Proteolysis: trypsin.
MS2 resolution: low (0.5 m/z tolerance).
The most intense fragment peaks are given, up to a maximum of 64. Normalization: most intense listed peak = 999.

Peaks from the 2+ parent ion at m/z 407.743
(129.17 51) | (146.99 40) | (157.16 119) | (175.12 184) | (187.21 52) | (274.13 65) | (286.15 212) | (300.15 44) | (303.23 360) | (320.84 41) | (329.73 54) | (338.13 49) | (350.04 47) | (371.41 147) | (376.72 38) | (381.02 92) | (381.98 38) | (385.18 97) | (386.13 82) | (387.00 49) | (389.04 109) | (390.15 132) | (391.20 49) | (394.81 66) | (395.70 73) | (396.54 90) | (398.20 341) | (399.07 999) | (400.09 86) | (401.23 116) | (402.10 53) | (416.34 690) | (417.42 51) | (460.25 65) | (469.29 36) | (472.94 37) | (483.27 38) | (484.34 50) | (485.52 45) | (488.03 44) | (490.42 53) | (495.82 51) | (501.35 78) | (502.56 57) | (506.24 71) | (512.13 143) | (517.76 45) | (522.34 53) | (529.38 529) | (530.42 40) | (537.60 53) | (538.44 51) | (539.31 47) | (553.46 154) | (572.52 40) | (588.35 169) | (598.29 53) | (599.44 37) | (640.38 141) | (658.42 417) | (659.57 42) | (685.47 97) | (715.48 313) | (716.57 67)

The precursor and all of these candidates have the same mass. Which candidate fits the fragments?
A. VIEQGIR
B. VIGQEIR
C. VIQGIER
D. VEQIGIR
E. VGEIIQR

Answer: E

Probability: 0.99
Interpreted peaks: 129.17 = a2 | 157.16 = b2 | 175.12 = y1 | 286.15 = b3 | 303.23 = y2 | 399.07 = parent-H2O++ | 416.34 = y3 | 417.42 = y3 isotope | 484.34 = a5 | 529.38 = y4 | 530.42 = y4 isotope | 640.38 = b6 | 658.42 = y5 | 659.57 = y5 isotope | 715.48 = y6 | 716.57 = y6 isotope